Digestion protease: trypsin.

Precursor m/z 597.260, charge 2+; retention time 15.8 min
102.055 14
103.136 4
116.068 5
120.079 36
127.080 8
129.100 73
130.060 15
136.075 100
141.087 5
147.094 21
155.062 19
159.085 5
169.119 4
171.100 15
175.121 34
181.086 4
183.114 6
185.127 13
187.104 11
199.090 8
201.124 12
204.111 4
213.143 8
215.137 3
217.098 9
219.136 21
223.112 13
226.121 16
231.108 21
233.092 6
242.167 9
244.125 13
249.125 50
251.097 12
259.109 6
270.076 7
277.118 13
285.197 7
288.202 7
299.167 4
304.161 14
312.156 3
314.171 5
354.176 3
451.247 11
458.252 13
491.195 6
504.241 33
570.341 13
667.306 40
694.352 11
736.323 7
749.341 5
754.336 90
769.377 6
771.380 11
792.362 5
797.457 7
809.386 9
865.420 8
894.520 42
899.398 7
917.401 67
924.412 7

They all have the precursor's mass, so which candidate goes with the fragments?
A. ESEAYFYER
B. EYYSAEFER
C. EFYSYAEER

C; EFYSYAEER. b and y ions matched to peaks: 2 for A, 2 for B and 7 for C.

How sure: 99%
Explained peaks: 102.055 a1, 120.079 immonium F, 136.075 immonium Y, 175.121 y1, 249.125 a2, 259.109 b2-H2O, 277.118 b2, 304.161 y2, 504.241 y4, 667.306 y5, 736.323 y6-H2O, 754.336 y6, 917.401 y7